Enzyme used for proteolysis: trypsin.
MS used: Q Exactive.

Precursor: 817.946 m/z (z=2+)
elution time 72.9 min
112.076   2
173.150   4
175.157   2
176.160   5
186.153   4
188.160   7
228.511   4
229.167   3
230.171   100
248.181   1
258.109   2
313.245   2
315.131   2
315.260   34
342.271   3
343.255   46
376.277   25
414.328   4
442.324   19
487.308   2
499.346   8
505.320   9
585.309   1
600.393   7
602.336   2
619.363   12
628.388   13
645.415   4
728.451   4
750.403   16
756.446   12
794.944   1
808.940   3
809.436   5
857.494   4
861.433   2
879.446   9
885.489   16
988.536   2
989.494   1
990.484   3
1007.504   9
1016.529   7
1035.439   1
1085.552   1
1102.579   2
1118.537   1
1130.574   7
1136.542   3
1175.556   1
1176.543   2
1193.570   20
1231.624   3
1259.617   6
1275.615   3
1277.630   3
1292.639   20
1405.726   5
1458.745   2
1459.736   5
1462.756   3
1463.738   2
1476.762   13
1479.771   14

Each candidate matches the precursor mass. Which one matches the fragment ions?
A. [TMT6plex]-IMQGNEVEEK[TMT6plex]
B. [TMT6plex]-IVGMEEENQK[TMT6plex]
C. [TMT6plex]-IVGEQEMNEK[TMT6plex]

Best fit: C

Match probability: 0.99
Marked peaks:
y1: 376.277
y2: 505.320
y3: 619.363
y4: 750.403
y5: 879.446
y6: 1007.504
y7: 1136.542
y8: 1193.570
y9: 1292.639
b1: 343.255
b2: 442.324
b3: 499.346
b4: 628.388
b5: 756.446
b6: 885.489
b7: 1016.529
b8: 1130.574
b9: 1259.617
y2-H2O: 487.308
y3-NH3: 602.336
y5-H2O: 861.433
y6-H2O: 989.494
y6-NH3: 990.484
y7-H2O: 1118.537
y8-H2O: 1175.556
y8-NH3: 1176.543
y9-NH3: 1275.615
a1: 315.260
a2: 414.328
a4: 600.393
a5: 728.451
a6: 857.494
a7: 988.536
a8: 1102.579
a9: 1231.624
precursor-H2O(2+): 808.940
precursor-NH3(2+): 809.436
EQ internal: 258.109
GEQ internal: 315.131
intact tag: 230.171